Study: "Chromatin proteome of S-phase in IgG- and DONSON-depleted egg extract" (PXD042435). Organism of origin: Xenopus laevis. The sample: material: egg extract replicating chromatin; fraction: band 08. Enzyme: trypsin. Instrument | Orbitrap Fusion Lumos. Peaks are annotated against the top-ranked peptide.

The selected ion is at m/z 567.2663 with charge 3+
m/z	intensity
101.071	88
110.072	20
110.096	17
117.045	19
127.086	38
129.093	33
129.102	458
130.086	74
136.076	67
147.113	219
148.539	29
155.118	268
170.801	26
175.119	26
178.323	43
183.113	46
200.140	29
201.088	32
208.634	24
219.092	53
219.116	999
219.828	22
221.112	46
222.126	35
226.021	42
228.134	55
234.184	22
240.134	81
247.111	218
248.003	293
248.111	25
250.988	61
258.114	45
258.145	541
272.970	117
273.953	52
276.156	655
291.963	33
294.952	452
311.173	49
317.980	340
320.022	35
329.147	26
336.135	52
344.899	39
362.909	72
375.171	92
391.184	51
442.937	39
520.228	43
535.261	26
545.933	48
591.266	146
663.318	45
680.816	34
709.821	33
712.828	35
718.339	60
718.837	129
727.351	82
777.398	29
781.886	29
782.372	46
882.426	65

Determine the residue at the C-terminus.
Lysine [K].

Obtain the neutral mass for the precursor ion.
Neutral mass = 3 × (m/z − 1.00728) = 1698.777 Da.

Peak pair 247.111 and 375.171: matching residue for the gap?
The distance between the peaks is 128.060, which fits the residue mass of glutamine (Q), 128.059.

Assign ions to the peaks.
{"immonium Q": 101.071, "y1-H2O": 129.102, "y1-NH3": 130.086, "immonium Y": 136.076, "y1": 147.113, "b2-CH4SO": 183.113, "int. KA": 200.140, "int. EA": 201.088, "a2": 219.116, "int. VQ": 228.134, "b2": 247.111, "y2-H2O": 258.145, "y2": 276.156, "b3-CH4SO": 311.173, "int. QEA": 329.147, "b3": 375.171, "y3": 391.184, "y4": 520.228, "p-CH4SO+++": 545.933, "y5": 591.266, "y11++": 663.318, "b12++": 712.828, "y12-H2O++": 718.339, "y12-NH3++": 718.837, "y12++": 727.351, "y7": 882.426}

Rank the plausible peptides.
M(+15.99)VQEADKYKAEDEK (confidence 99%)

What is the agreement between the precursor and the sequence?
Calculated m/z 567.2663 implies an error of 0.0 ppm.